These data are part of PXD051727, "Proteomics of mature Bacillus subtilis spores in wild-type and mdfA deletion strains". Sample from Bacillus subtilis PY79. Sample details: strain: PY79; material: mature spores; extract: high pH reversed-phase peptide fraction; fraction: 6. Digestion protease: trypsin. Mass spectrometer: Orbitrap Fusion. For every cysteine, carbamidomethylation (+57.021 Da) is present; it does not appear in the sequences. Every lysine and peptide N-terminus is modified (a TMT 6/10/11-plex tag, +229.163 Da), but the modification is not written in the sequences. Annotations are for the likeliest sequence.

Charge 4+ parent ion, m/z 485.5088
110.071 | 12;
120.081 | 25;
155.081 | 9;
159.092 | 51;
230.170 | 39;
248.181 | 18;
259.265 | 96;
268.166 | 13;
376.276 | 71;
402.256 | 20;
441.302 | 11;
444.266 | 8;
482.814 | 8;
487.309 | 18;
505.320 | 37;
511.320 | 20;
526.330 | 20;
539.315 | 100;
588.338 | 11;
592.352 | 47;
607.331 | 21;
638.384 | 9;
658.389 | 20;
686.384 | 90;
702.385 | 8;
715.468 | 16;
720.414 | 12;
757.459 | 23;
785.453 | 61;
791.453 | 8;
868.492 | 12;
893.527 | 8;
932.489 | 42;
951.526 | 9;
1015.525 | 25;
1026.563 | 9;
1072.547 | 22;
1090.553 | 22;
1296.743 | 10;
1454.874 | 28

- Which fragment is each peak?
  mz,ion
376.276,y1 +K
505.320,y2 +E
592.352,y3 +S
402.256,b2 +TA
539.315,b3 +H
686.384,b4 +F
785.453,b5 +V
932.489,b6 +M[Oxidation]
1090.553,b8 +TG
487.309,y2-H2O
868.492,b6-CH4SO
1015.525,b7-H2O
1026.563,b8-CH4SO
1072.547,b8-H2O
511.320,a3
658.389,a4
757.459,a5
110.071,immonium H
120.081,immonium F
159.092,immonium W
230.170,intact tag

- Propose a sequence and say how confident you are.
  TAHFVM[Oxidation]TGAWSEK
How sure: confident

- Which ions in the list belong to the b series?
  b2, b3, b4, b5, b6 and b8.